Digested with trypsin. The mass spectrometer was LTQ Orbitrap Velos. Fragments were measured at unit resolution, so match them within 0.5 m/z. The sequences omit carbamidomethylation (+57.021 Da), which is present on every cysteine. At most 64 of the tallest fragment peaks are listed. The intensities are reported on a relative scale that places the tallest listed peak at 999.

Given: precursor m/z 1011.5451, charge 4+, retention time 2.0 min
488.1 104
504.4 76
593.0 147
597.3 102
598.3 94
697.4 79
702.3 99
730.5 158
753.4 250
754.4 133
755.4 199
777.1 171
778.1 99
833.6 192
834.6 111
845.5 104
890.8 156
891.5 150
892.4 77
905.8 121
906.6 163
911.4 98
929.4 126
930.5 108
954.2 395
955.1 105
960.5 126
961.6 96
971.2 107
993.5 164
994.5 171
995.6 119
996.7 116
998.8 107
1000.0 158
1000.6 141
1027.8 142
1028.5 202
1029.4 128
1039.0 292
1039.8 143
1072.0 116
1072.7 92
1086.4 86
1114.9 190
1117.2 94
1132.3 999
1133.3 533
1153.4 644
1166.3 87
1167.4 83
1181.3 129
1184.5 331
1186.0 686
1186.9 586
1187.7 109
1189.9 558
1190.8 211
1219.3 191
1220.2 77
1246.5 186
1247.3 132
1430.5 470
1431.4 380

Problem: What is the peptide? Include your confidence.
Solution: SGDEVVDQVVRPTGLLDPIIEVRPVATQVDDLLSEIR (99%)

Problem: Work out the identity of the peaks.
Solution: 504.4 (y4+), 730.5 (y6+), 845.5 (y7+), 960.5 (y8+), 1132.3 (y20++), 755.4 (y20+++), 1189.9 (y21++), 1246.5 (y22++), 1430.5 (y26++), 954.2 (y26+++), 1114.9 (y30+++), 1153.4 (y31+++), 1186.0 (y32+++), 1219.3 (y33+++), 488.1 (b5+), 702.3 (b7+), 929.4 (b9+), 1028.5 (b10+), 1184.5 (b11+), 593.0 (b11++), 777.1 (b15++), 833.6 (b16++), 1117.2 (b21++), 911.4 (b9-H2O+), 961.6 (y8+ isotope), 1029.4 (b10+ isotope)

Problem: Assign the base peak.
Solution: The peak at m/z 1132.3 comes from y20++, that is, the last 20 residues (PIIEVRPVATQVDDLLSEIR), charge 2+.

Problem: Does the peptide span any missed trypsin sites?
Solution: None present.